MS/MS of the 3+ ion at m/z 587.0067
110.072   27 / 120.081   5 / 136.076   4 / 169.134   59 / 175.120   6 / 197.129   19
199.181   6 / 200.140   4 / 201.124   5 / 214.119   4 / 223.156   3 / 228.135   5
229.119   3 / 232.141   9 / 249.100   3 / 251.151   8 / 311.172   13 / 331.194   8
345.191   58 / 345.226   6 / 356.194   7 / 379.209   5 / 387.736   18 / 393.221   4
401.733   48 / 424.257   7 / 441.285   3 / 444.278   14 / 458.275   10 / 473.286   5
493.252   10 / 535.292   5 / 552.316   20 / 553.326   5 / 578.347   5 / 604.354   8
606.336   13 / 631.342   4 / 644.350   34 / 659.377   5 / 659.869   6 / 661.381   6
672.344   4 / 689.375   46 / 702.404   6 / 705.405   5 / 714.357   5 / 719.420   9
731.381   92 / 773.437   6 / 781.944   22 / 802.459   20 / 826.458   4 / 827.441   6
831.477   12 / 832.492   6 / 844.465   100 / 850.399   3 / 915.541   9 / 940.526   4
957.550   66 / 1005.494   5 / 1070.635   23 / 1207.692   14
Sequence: PVNLQHLILSGNQLGR
Match probability: 99%
PTMs: none; Chemical formula: C77H131N25O22; Precursor error: +4.7 ppm; Share of listed intensity explained: 87%; Bond coverage: 14 of 15; Precursor neutral mass: 1757.998 Da; Residues whose order the peaks leave open: G11-N12
Assigned peaks:
110.072   27 "immonium H" / 120.081   5 "none" / 136.076   4 "none" / 169.134   59 "a2+" / 175.120   6 "y1+" / 197.129   19 "b2+"
199.181   6 "none" / 200.140   4 "internal NL-CO" / 201.124   5 "internal LS" / 214.119   4 "internal VN" / 223.156   3 "internal HL-CO" / 228.135   5 "internal NL"
229.119   3 "none" / 232.141   9 "y2+" / 249.100   3 "none" / 251.151   8 "internal HL" / 311.172   13 "b3+" / 331.194   8 "none"
345.191   58 "b6++" / 345.226   6 "y3+" / 356.194   7 "internal NLQ" / 379.209   5 "internal LQH" / 387.736   18 "none" / 393.221   4 "b7-NH3++"
401.733   48 "b7++" / 424.257   7 "b4+" / 441.285   3 "none" / 444.278   14 "none" / 458.275   10 "b8++" / 473.286   5 "y4+"
493.252   10 "internal NLQH" / 535.292   5 "b5-NH3+" / 552.316   20 "b5+" / 553.326   5 "none" / 578.347   5 "none" / 604.354   8 "y11++"
606.336   13 "none" / 631.342   4 "none" / 644.350   34 "y6+" / 659.377   5 "y12-H2O++" / 659.869   6 "y12-NH3++" / 661.381   6 "a6+"
672.344   4 "b6-NH3+" / 689.375   46 "b6+" / 702.404   6 "none" / 705.405   5 "none" / 714.357   5 "y7-NH3+" / 719.420   9 "none"
731.381   92 "y7+" / 773.437   6 "y14-NH3++" / 781.944   22 "y14++" / 802.459   20 "b7+" / 826.458   4 "y8-H2O+" / 827.441   6 "y8-NH3+"
831.477   12 "y15++" / 832.492   6 "none" / 844.465   100 "y8+" / 850.399   3 "none" / 915.541   9 "b8+" / 940.526   4 "y9-NH3+"
957.550   66 "y9+" / 1005.494   5 "none" / 1070.635   23 "y10+" / 1207.692   14 "y11+"

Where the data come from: organism=Homo sapiens. Fragmentation was done with HCD.